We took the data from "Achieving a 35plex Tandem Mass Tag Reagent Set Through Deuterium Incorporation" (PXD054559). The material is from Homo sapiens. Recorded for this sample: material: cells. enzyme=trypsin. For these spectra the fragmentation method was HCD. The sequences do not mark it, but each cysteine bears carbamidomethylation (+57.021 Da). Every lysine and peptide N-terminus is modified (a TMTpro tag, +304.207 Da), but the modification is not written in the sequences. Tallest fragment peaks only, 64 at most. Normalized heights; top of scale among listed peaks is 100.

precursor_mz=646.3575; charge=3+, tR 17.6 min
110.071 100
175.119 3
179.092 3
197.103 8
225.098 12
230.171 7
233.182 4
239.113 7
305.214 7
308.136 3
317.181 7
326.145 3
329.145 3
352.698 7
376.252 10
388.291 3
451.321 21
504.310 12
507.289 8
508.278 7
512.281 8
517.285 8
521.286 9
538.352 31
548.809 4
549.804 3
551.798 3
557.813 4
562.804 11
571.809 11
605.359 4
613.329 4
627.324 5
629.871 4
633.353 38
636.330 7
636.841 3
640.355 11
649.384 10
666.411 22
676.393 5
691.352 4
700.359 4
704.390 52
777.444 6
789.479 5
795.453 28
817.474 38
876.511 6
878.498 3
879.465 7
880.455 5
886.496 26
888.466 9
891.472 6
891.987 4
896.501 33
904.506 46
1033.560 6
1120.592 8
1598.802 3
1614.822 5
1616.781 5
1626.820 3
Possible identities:
* AQEALSHTEQSK, probability 99%
Modified residues: only the fixed ones
Calculated mass: 1936.0511 Da
Mass error: -0.2 ppm
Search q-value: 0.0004
Protein: Huntingtin-interacting protein 1-related protein (HIP1R, O75146)
Taxon: Homo sapiens
Annotated peaks:
451.321  y1 +K
538.352  y2 +S
666.411  y3 +Q
795.453  y4 +E
896.501  y5 +T
1033.560  y6 +H
517.285  y6^2
1120.592  y7 +S
376.252  b1 +A
504.310  b2 +Q
633.353  b3 +E
704.390  b4 +A
817.474  b5 +L
904.506  b6 +S
521.286  b7^2 +H
571.809  b8^2 +T
636.330  b9^2 +E
700.359  b10^2 +Q
649.384  y3-NH3
777.444  y4-H2O
878.498  y5-H2O
508.278  y6-H2O^2
551.798  y7-H2O^2
886.496  b6-H2O
512.281  b7-H2O^2
562.804  b8-H2O^2
627.324  b9-H2O^2
691.352  b10-H2O^2
605.359  a3
676.393  a4
789.479  a5
876.511  a6
640.355  precursor-H2O^3
197.103  SH-CO internal
225.098  SH internal
239.113  HT internal
308.136  SHT-H2O internal
326.145  SHT internal
329.145  QEA internal
110.071  H immonium
305.214  tag ion